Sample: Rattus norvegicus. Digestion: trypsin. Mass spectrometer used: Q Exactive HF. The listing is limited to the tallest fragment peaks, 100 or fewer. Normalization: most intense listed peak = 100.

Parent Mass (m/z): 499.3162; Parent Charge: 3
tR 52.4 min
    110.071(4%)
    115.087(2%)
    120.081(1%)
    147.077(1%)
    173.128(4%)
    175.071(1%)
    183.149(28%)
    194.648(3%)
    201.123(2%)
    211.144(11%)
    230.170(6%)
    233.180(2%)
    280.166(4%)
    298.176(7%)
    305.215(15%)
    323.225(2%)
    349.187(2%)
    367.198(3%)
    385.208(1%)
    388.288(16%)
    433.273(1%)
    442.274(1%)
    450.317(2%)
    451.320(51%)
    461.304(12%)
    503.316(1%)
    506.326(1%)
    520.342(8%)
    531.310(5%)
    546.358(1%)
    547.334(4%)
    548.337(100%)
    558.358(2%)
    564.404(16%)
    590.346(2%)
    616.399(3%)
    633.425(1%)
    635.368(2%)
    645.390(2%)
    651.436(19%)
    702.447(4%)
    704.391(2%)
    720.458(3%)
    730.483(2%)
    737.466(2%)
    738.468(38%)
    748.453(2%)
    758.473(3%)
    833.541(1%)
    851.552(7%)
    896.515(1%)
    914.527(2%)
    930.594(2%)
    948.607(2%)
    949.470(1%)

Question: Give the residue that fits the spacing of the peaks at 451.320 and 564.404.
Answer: For a gap of 113.084, the match is leucine or isoleucine (L/I), with residue mass 113.084.

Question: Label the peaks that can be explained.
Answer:
451.320 y1
564.404 y2
651.436 y3
738.468 y4
851.552 y5
948.607 y6
548.337 b2
645.390 b3
758.473 b4
633.425 y3-H2O
720.458 y4-H2O
833.541 y5-H2O
930.594 y6-H2O
531.310 b2-NH3
914.527 b6-H2O
520.342 a2
730.483 a4
147.077 int. SS-CO
173.128 int. LS-CO
175.071 int. SS
183.149 int. PL-CO
201.123 int. LS
211.144 int. PL
280.166 int. PLS-H2O
298.176 int. PLS
385.208 int. PLSS
305.215 cleaved tag

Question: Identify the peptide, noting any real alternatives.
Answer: DK[TMTpro]PLSSIK[TMTpro] [confident, 99%]

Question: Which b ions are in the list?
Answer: b2, b3 and b4.

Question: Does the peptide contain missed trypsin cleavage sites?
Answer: No.